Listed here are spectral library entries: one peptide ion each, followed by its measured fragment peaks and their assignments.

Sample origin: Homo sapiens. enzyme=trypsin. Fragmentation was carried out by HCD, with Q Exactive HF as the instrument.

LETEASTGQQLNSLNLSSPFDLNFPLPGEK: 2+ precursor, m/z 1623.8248
-----
mz 284.124; I 8.29; annotation int. PGE
mz 302.136; I 6.84; annotation int. TEA
mz 412.221; I 7.12; annotation y4-18
mz 430.229; I 100.00; annotation y4
mz 640.367; I 76.51; annotation y6
mz 714.331; I 4.82; annotation b7-18
mz 787.435; I 33.42; annotation y7
mz 899.410; I 5.61; annotation b9-18
mz 901.477; I 22.35; annotation y8
mz 917.421; I 6.71; annotation b9
mz 944.483; I 5.00
mz 1014.560; I 27.32; annotation y9
mz 1027.473; I 5.89; annotation b10-18
mz 1045.482; I 12.59; annotation b10
mz 1129.587; I 12.77; annotation y10
mz 1140.551; I 5.24; annotation b11-18
mz 1158.566; I 9.41; annotation b11
mz 1227.610; I 4.85
mz 1272.610; I 5.95; annotation b12
mz 1356.686; I 5.00; annotation y12-17
mz 1373.711; I 62.79; annotation y12
mz 1460.747; I 34.35; annotation y13
mz 1547.780; I 47.85; annotation y14
mz 1549.750; I 6.43
mz 1660.857; I 22.31; annotation y15
mz 1682.806; I 5.52; annotation b16-17
mz 1699.854; I 9.03; annotation b16
mz 1757.884; I 6.19; annotation y16-17
mz 1774.914; I 35.13; annotation y16
mz 1776.828; I 7.05
mz 1887.995; I 11.46; annotation y17
mz 1975.028; I 19.52; annotation y18
mz 2089.066; I 23.40; annotation y19
mz 2091.116; I 5.88
mz 2202.182; I 12.82
mz 2203.150; I 14.06
mz 2313.175; I 6.59; annotation y21-17
mz 2314.096; I 6.49
mz 2330.198; I 6.79; annotation y21
mz 2515.273; I 6.98; annotation y23
-----
Confidence: 99%

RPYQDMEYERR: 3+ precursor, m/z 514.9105
-----
mz 110.071; I 31.62
mz 112.087; I 10.26; annotation imm(R-17)
mz 115.087; I 9.02
mz 120.081; I 22.63
mz 129.066; I 11.15
mz 129.102; I 100.00
mz 130.086; I 16.20
mz 136.076; I 27.35; annotation imm(Y)
mz 147.113; I 30.85
mz 157.096; I 9.72
mz 158.092; I 13.08; annotation y1-17
mz 166.113; I 18.94; annotation y2^2
mz 167.093; I 31.54
mz 175.119; I 64.88; annotation y1
mz 186.088; I 10.34
mz 187.144; I 12.94
mz 215.140; I 12.89
mz 272.174; I 12.05
mz 294.181; I 9.33
mz 312.169; I 14.64; annotation y4^2
mz 442.208; I 29.07; annotation y6^2
mz 464.739; I 12.84
mz 492.280; I 9.28
mz 492.620; I 16.61
mz 492.952; I 65.55
mz 497.279; I 17.40
mz 505.207; I 10.32
mz 505.271; I 16.82
mz 509.231; I 19.27; annotation prec-17^3
mz 540.290; I 13.54
mz 541.294; I 15.42
mz 629.293; I 9.01
mz 660.308; I 29.86; annotation b5
mz 693.812; I 24.33; annotation y10^2
mz 772.437; I 17.83
mz 815.410; I 12.55
mz 833.397; I 24.20
mz 871.447; I 11.25
mz 900.494; I 10.99
mz 928.467; I 31.24
-----
Confidence: 99%